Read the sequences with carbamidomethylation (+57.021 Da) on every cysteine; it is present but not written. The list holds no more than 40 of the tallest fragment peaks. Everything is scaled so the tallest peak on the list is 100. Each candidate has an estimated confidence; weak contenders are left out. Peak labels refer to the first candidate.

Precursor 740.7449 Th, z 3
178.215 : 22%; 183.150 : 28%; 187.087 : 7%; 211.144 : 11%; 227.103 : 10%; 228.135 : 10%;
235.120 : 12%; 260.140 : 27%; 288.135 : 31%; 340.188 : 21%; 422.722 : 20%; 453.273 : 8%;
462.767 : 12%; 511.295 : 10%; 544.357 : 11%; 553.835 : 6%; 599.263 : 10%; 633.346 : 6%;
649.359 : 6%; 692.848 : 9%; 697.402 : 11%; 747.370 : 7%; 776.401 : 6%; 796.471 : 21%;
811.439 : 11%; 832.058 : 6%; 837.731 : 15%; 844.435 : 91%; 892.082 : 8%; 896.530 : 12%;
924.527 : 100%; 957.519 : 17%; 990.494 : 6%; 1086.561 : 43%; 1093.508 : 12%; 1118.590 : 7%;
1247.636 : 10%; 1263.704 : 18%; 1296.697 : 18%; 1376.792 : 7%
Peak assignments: 183.150 internal PI-CO; 211.144 internal PI; 228.135 b2; 340.188 internal PIE; 422.722 y7²⁺; 453.273 internal PIEL; 462.767 b8²⁺; 511.295 b9²⁺; 599.263 internal PNCNL; 633.346 y5; 697.402 b6; 796.471 b7; 844.435 y7; 896.530 a8; 924.527 b8; 957.519 y8; 1086.561 y9; 1263.704 b11; 1296.697 y11; 1376.792 b12
Best hit: LNALREVQPIELPNCNLVK, 0.99
Modifications: only the fixed ones | Chemical formula: C97H166N28O29S | Error: +1.5 ppm | Backbone bonds with an ion: 9 of 18 | From protein: Paraoxonase (EGK_13925, A0A8J8YIF5) | Location: 28-46 | Species: Macaca mulatta | Observed mass: 2219.213 Da

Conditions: The sample was taken from Macaca mulatta. Recorded for this sample: material: depleted plasma; health: cortical injury of primary motor cortex; time: 14 days after injury (before second infusion). Enzymatic digestion was performed using trypsin. Instrument: Orbitrap Fusion Lumos (fragmentation by HCD).